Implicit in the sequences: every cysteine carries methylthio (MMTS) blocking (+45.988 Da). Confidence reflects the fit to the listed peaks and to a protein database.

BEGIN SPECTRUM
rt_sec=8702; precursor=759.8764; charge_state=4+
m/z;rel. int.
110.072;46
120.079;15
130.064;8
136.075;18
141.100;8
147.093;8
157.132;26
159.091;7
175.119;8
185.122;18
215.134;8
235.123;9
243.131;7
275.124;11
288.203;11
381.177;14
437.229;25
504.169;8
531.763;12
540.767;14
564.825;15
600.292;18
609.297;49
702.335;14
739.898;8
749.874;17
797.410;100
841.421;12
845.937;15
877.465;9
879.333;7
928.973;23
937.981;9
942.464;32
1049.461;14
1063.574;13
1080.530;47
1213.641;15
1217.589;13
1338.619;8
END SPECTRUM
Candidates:
#1 HRDVAELLAAHPPADPPSIAVDLFHCAQ	highly likely
Modifications: only the fixed ones
Chemical formula: C134H206N38O39S2
Share of listed intensity explained: 37%
Bond coverage: 7 of 27
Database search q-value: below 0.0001
Source protein: Hemopexin (A0A8V0X997)
Position in protein: 429-456
Ions assigned: 504.17 is y(4), 1049.46 is y(9), 1213.64 is b(11), 739.90 is b(14) 2+ +PPA, 797.41 is b(15) 2+ +D, 845.94 is b(16) 2+ +P, 937.98 is b(18) 2+ +PS, 928.97 is b(18)-H2O 2+, 381.18 is int. PPAD, 110.07 is H immonium, 120.08 is F immonium

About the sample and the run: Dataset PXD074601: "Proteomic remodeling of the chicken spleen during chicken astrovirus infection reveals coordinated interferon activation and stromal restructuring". Taxonomy: Gallus gallus. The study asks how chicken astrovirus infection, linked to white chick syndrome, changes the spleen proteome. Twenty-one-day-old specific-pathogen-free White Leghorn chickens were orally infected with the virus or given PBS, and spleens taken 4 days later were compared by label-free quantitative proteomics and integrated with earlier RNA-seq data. Experimental condition: strain: specific-pathogen-free White Leghorn; material: spleen; time: 4 days post-infection. Cleavage enzyme: trypsin. Measured on Q Exactive.